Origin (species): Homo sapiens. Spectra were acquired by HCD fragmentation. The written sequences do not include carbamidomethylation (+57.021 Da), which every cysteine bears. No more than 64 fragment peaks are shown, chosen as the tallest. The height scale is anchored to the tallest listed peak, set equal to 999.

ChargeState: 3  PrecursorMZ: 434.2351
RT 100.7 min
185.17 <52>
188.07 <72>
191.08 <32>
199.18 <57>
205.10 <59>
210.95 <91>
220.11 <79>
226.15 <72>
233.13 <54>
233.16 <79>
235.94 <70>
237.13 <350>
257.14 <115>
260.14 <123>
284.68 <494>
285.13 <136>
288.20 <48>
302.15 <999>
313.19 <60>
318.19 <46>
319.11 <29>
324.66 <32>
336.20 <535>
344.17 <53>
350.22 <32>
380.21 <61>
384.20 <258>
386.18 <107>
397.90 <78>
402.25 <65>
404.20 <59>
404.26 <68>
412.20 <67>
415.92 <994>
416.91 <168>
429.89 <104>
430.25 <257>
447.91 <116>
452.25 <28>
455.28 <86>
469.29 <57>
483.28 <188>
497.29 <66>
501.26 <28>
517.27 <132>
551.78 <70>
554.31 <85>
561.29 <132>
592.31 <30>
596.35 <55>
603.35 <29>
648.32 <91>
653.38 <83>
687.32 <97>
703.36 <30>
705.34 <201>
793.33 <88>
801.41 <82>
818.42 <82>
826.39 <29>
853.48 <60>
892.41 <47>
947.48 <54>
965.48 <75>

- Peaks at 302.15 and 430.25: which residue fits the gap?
  The step is 128.10; lysine (K) has residue mass 128.09 and matches it.

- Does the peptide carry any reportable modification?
  No, there is none to report.

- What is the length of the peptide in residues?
  11 residues long.

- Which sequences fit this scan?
  VVHFLGSMKPW (almost certain)

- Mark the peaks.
  205.10 y1, 302.15 y2, 318.19 b3-H2O, 324.66 y5^2, 336.20 b3, 344.17 y6-H2O^2, 384.20 internal VHF, 404.20 internal GSMK, 430.25 y3, 455.28 a4, 483.28 b4, 497.29 internal VHFL, 551.78 y9^2, 561.29 y4, 592.31 y10-H2O^2, 596.35 b5, 648.32 y5, 653.38 b6, 687.32 y6-H2O, 705.34 y6, 818.42 y7, 947.48 y8-H2O, 965.48 y8

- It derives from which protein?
  Glycogenin-2 (GYG2, O15488), residues 243 to 253.